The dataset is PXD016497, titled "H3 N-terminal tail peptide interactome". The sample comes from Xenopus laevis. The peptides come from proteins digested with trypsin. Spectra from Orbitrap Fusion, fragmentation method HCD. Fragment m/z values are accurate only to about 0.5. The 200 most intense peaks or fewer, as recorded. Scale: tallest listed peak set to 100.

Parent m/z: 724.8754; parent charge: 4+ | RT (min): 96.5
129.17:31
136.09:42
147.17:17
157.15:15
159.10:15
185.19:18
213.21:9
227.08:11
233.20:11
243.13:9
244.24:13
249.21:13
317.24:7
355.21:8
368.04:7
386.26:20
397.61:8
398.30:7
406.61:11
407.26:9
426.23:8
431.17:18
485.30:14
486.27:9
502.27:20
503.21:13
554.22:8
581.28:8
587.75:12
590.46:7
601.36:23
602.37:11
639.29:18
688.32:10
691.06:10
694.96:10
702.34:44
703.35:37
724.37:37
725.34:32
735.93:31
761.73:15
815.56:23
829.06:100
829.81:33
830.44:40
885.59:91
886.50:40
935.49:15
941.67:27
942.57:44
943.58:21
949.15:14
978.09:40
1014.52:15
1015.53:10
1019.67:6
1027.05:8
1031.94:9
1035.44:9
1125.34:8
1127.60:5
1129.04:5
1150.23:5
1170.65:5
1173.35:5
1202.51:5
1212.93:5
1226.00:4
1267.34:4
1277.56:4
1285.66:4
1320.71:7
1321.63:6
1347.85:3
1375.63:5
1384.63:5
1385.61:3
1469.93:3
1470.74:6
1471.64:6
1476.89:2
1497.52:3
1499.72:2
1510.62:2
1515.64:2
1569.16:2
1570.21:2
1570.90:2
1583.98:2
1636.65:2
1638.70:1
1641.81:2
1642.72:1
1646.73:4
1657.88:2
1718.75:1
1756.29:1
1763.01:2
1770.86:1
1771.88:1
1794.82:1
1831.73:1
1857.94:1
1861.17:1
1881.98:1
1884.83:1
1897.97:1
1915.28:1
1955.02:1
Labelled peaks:
129.17: y1-H2O
147.17: y1
159.10: imm W
243.13: b4^2 or y2-NH3
249.21: b2
317.24: y3
368.04: b3-H2O
386.26: b3
431.17: y4
485.30: b4 or y5-NH3
502.27: y5
601.36: y6
602.37: y6 M+1
702.34: y7
735.93: b12^2
829.06: b13^2
830.44: y8
885.59: b14^2
1014.52: y10
1015.53: y10 M+1
1127.60: y11
1375.63: b24^2
1470.74: b12
1471.64: b12 M+1
Best candidate: TFHVDTPEEREEWIIAIQTVANGLK
Certainty: 99%
Modified residues: none
Molecular formula: C130H202N34O41
Monoisotopic mass: 2895.4767 Da
Mass error: -1.4 ppm
Backbone bonds with an ion: 13 of 24
Measured neutral mass: 2895.472 Da
Residues the ladder does not order: T1-F2, V4-E12, A16-I17, G23-L24